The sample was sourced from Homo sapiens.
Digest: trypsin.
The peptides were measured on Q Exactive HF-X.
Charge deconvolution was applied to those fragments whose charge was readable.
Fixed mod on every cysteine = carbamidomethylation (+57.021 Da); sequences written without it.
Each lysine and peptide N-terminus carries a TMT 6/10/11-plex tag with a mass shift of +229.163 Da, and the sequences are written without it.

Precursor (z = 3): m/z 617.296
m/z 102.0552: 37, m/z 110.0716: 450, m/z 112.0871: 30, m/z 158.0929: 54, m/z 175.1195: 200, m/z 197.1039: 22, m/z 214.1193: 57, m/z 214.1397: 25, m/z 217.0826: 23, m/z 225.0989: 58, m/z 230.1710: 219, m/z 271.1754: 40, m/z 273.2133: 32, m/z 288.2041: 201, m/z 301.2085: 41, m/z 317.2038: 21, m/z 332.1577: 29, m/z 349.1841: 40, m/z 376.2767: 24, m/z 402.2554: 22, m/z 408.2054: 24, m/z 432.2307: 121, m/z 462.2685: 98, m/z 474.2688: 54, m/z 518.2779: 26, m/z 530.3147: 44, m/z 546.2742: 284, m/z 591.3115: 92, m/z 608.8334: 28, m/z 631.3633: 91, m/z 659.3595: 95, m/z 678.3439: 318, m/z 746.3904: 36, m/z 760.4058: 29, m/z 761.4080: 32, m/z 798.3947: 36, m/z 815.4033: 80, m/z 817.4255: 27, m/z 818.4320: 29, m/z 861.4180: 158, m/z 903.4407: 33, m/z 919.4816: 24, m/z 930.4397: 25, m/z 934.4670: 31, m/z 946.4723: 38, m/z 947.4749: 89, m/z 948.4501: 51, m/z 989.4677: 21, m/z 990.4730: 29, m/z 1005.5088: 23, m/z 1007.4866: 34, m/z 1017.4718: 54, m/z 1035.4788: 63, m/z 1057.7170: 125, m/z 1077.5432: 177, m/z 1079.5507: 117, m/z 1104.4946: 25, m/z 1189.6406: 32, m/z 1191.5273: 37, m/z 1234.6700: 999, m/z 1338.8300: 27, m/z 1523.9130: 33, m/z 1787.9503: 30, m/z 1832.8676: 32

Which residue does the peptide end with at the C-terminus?
Arginine (R)

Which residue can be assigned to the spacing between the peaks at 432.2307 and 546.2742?
The gap amounts to 114.0435; the matching residue is asparagine (N) at residue mass 114.0429.

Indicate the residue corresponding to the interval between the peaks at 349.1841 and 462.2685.
Peak-to-peak difference 113.0844; matches leucine or isoleucine (L/I), residue mass 113.0841.

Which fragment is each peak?
110.0716 = H immonium; 678.3439 = y6; 546.2742 = b3; 230.1710 = intact tag; 175.1195 = y1; 861.4180 = b6; 432.2307 = b2; 462.2685 = y4; 659.3595 = b4; 591.3115 = y5; 631.3633 = a4; 815.4033 = y7; 1035.4788 = b8; 225.0989 = int(SH); 1017.4718 = b8-H2O; 158.0929 = y1-NH3; 948.4501 = b7; 349.1841 = y3; 102.0552 = E immonium; 1191.5273 = y11; 746.3904 = b5; 1007.4866 = a8; 112.0871 = R-NH3 immonium; 332.1577 = y3-NH3; 518.2779 = a3; 1104.4946 = y10; 930.4397 = b7-H2O; 408.2054 = y7++; 217.0826 = int(SE); 197.1039 = int(SH-CO); 317.2038 = b1; 989.4677 = y9

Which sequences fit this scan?
- SDNLSDSSHSEISSR | very high

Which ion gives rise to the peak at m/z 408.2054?
The ion y7++ gives the peak at m/z 408.2054; it corresponds to the last 7 residues (HSEISSR), charge 2+.

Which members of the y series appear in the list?
y1, y3, y4, y5, y6, y7, y9, y10 and y11.